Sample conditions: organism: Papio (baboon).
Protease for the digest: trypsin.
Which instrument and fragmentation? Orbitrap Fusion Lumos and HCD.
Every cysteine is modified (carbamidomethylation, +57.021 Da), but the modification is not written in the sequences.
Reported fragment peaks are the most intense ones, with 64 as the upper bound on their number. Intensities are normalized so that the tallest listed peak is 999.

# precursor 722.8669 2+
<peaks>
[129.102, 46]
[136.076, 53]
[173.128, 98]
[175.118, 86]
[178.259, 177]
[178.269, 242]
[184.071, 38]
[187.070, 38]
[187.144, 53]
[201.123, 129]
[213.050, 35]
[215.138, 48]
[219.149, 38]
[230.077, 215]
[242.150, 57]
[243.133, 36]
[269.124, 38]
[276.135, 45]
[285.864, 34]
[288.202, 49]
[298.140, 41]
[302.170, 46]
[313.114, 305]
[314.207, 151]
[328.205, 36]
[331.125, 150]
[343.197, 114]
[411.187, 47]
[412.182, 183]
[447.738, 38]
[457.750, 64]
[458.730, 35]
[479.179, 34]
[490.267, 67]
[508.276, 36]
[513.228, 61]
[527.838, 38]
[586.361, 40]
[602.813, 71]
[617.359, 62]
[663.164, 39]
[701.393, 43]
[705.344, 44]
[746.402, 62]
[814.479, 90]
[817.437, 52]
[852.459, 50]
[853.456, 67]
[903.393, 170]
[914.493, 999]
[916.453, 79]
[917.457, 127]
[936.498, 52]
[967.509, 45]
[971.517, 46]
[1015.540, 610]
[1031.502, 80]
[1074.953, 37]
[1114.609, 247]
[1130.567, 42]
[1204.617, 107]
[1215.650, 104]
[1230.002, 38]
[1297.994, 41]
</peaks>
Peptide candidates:
1. NDTVTPAELSELR [very high, 99%]
Formula: C60H101N17O24 | Theoretical neutral mass: 1443.7205 Da | Matched intensity: 58% | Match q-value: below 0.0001 | Protein match: Phosphatidylinositol 4-kinase alpha (PI4KA, A0A096NS81) | Position in protein: 874-886 | Observed mass: 1443.719 Da
Fragment matches: 175.118 y1, 288.202 y2, 617.359 y5, 746.402 y6, 817.437 y7, 914.493 y8, 457.750 y8 2+, 1015.540 y9, 508.276 y9 2+, 1114.609 y10, 1215.650 y11, 230.077 b2, 331.125 b3, 213.050 b2-NH3, 313.114 b3-H2O, 412.182 b4-H2O, 513.228 b5-H2O, 173.128 TV-CO internal, 201.123 TV internal, 215.138 EL-CO internal, 243.133 EL internal, 298.140 PAE internal, 302.170 TVT internal